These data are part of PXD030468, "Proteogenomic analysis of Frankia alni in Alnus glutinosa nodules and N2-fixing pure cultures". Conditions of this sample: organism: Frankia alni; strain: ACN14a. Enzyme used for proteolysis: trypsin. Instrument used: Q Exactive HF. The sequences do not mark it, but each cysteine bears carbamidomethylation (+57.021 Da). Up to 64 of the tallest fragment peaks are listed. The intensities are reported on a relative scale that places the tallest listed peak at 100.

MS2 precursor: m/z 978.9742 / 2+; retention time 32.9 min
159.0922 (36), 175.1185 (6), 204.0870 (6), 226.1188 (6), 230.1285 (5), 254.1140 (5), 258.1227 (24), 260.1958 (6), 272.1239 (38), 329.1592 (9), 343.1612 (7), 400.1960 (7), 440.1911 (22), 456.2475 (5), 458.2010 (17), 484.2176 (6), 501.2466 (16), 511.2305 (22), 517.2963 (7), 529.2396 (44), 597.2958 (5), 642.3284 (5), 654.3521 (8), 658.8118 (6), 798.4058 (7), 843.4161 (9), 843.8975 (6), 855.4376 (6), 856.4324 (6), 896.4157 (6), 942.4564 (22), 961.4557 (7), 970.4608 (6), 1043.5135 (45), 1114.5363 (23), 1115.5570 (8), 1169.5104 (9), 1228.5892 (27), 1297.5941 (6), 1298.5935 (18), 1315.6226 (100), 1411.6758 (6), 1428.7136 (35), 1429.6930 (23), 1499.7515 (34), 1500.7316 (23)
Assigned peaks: none made
Best candidate: no reliable match
Neutral mass: 1955.934 Da